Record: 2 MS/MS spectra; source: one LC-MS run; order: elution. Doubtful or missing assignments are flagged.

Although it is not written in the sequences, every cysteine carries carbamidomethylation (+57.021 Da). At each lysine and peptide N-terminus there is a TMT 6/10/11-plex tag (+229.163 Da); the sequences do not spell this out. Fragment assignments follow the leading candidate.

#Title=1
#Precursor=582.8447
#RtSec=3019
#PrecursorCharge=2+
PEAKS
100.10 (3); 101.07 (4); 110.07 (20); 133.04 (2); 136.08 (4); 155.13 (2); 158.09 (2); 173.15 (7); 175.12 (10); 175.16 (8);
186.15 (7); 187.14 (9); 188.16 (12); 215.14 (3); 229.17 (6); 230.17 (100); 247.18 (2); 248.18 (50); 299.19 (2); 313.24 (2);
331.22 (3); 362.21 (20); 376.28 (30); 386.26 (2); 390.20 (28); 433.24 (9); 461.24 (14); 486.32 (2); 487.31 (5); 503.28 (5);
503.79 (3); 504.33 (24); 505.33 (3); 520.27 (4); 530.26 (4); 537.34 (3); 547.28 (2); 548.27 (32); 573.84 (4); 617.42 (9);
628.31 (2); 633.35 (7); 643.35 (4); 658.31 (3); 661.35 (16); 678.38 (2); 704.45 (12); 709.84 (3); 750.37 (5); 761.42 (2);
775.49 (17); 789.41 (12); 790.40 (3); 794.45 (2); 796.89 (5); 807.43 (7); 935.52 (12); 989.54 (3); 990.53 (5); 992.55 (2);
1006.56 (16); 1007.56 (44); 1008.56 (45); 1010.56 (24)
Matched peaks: -
Best match: no peptide assigned

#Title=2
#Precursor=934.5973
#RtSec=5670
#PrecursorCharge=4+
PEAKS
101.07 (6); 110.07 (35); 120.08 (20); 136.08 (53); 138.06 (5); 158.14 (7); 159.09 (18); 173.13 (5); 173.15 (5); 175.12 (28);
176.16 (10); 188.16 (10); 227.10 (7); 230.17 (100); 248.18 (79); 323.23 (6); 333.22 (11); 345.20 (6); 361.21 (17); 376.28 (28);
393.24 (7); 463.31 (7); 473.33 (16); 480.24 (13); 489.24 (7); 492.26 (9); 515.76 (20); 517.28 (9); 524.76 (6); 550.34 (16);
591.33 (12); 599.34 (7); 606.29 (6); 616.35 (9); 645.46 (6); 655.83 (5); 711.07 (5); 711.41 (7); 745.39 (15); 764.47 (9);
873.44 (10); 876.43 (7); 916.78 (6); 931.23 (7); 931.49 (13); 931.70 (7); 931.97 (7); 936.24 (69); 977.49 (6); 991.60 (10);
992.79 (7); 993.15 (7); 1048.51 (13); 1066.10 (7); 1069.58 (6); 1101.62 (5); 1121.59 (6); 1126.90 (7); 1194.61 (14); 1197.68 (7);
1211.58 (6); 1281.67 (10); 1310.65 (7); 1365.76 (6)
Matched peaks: -
Best match: not identified

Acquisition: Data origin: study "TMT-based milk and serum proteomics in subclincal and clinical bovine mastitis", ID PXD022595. The analysed material came from Bos taurus. Naturally occurring bovine mastitis was studied by quantifying milk and serum proteome changes in healthy cows, cows with subclinical mastitis and cows with clinical mastitis. Samples from individual cows were TMT sixplex labelled together with a pooled internal standard and analysed by shotgun LC-MS/MS; these runs are the serum sets. For digestion, trypsin was used. Mass spectrometer used: Q Exactive.